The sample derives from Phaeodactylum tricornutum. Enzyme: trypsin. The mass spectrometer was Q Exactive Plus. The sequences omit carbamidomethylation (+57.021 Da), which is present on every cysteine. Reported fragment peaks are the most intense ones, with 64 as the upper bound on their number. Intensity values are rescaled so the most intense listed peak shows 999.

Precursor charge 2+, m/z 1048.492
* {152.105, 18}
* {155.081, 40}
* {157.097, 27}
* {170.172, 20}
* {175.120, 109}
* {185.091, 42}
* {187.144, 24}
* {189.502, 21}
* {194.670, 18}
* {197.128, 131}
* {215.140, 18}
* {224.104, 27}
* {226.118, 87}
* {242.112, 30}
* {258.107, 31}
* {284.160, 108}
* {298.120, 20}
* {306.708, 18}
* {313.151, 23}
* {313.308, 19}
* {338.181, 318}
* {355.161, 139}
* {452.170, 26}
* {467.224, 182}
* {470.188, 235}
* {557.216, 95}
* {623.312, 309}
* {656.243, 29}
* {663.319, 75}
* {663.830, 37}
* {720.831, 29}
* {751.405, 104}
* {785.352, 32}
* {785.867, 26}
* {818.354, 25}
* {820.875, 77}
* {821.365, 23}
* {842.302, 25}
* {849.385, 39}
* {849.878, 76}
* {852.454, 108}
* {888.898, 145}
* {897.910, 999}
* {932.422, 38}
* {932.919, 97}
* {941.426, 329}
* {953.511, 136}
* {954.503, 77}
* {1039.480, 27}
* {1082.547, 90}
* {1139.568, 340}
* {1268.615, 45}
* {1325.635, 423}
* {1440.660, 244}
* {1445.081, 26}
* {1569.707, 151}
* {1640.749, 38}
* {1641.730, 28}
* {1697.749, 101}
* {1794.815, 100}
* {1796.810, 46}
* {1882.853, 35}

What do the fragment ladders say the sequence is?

Since the precursor at m/z 1048.492 has charge 2+, its neutral mass is 2094.969 Da.

The y ladder begins at 19.018 (water plus a proton) and is read from the C-terminus:
y1 175.120: +156.102 = R
y2 338.181: +163.061 = Y
y3 467.224: +129.043 = E
y? 623.312: +156.088 = a mass that would fit R, or G + V
y? 751.405: +128.093 = K
y? 852.454: +101.049 = T
y? 953.511: +101.057 = T
y? 1082.547: +129.036 = E
y? 1139.568: +57.021 = G
y? 1268.615: +129.047 = E
y? 1325.635: +57.020 = G
y? 1440.660: +115.025 = D
y? 1569.707: +129.047 = E
y? 1640.749: +71.042 = A
y? 1794.815: +154.066 = a mass that would fit G + P
MH+ minus the last y ion: 301.16 = a stretch of undetermined residues

These singly charged ions give only part of the sequence: (301.16 Da)(154.066 Da)AEDGEGETTK(156.088 Da)EYR.

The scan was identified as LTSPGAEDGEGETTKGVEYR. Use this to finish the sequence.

301.16 Da is LTS, whose residues add up to 301.164.
154.066 Da is PG, whose residues add up to 154.074.
156.088 Da is GV, whose residues add up to 156.090.
Calculated mass 2094.971 Da; observed 2094.969 Da.

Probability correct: 0.99
What each peak is:
mz,ion
155.081,PG internal
157.097,GV internal
175.120,y1
185.091,SP internal
187.144,a2
197.128,b2-H2O
215.140,b2
224.104,SPG-H2O internal
226.118,PGA internal
242.112,SPG internal
258.107,GAE internal
284.160,b3-H2O
313.151,SPGA internal
338.181,y2
355.161,PGAE internal
467.224,y3
470.188,PGAED internal
623.312,y5
663.319,y12(2+)
720.831,y13(2+)
751.405,y6
785.352,y14(2+)
820.875,y15(2+)
849.385,y16(2+)
852.454,y7
888.898,y17-H2O(2+)
897.910,y17(2+)
932.422,y18-H2O(2+)
932.919,y18-NH3(2+)
941.426,y18(2+)
953.511,y8
1039.480,p-H2O(2+)
1082.547,y9
1139.568,y10
1268.615,y11
1325.635,y12
1440.660,y13
1569.707,y14
1640.749,y15
1697.749,y16
1794.815,y17